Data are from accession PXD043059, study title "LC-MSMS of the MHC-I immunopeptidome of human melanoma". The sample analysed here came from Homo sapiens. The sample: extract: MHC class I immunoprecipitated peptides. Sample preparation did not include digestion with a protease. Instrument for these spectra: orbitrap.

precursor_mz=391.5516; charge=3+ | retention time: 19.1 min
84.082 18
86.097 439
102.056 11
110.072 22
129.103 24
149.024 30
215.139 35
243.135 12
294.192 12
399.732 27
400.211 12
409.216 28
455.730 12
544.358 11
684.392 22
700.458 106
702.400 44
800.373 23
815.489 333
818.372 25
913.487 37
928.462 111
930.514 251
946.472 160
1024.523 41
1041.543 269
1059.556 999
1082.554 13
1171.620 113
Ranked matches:
1) IEDDRQRKI: firm
PTMs: none
Molecular formula: C48H85N17O17
Calculated mass: 1171.6309 Da
Explained intensity: 80%
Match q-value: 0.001
Precursor neutral mass: 1171.633 Da
Explained peaks: 544.358 y4 | 700.458 y5 | 815.489 y6 | 930.514 y7 | 1059.556 y8 | 243.135 b2 | 1041.543 b8 | 399.732 y6-NH3^2 | 913.487 y7-NH3 | 1024.523 b8-NH3 | 215.139 a2 | 84.082 imm. K-NH3 | 86.097 imm. L/I | 102.056 imm. E